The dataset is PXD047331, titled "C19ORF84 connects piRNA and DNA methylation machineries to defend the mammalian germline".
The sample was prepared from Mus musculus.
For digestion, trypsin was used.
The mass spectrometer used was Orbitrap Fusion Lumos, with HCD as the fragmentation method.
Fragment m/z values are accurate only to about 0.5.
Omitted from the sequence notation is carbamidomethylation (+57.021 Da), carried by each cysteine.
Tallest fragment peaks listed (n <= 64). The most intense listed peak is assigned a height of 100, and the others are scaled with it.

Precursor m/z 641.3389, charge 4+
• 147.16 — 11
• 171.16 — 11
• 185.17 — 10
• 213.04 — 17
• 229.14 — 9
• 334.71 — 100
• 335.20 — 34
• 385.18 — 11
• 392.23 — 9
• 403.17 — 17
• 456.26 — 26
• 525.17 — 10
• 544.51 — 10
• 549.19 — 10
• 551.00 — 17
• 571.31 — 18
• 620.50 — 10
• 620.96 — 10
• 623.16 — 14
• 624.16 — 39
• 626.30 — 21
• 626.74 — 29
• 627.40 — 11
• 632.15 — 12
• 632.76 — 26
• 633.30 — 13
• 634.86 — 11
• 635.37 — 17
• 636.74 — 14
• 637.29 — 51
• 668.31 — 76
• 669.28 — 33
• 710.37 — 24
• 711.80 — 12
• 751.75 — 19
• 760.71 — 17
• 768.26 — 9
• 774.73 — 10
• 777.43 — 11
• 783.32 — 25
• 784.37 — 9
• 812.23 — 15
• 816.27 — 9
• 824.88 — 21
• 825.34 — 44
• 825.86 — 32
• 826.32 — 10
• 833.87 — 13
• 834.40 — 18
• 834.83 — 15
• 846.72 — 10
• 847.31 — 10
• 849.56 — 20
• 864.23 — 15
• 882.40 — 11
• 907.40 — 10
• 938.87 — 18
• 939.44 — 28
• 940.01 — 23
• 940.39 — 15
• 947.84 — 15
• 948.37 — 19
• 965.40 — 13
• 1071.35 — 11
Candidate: QLLSHM[Oxidation]GSTRPLVTELDPDAPIR, 0.90
Modified residues: oxidation on M6; Calculated mass: 2561.3272 Da; Error: -0.3 ppm; Bonds covered: 5 of 22; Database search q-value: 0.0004; From protein: Nuclear pore complex protein Nup107 (Nup107, Q8BH74); Taxon: Mus musculus; Precursor neutral mass: 2561.326 Da; Residues the ladder does not order: Q1-E15, L16-D17, P21-R23
Interpreted peaks:
y3	385.18
y4	456.26
y5	571.31
y6	668.31
y6 2+	334.71
b15 2+	834.40
b17 2+	947.84
b15-H2O 2+	824.88
b7 2+ or y7 2+	392.23
y7 or b7	783.32